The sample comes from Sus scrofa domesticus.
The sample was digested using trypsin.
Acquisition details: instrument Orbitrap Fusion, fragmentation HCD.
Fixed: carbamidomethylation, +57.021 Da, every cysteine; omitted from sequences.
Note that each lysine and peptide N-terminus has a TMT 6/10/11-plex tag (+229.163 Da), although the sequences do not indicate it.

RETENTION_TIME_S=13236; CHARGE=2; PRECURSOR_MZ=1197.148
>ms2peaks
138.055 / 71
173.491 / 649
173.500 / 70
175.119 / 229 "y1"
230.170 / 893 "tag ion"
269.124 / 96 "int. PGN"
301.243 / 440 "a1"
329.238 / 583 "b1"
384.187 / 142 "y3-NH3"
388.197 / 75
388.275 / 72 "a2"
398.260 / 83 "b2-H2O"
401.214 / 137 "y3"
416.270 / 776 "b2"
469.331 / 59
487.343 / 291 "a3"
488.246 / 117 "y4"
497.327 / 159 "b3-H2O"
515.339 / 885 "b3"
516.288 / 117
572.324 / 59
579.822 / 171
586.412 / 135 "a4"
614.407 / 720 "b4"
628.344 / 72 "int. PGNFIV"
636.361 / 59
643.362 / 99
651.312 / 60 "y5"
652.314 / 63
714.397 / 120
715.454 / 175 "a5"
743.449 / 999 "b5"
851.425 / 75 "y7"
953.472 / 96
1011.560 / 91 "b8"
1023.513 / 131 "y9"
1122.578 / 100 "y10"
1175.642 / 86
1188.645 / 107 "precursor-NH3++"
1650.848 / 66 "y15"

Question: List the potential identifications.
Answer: VSVVEPGNFIVATSLYSPER (prob. 99%)

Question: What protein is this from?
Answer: D-beta-hydroxybutyrate dehydrogenase, mitochondrial (BDH1, A0A8D1QNX0), residues 257 to 276 (shared; other genes: 4).

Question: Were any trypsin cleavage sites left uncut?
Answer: No.

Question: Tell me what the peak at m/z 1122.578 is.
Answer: At m/z 1122.578 the ion is y10, which denotes the last 10 residues (VATSLYSPER), charge 1+.

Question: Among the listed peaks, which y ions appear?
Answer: y1, y3, y4, y5, y7, y9, y10 and y15.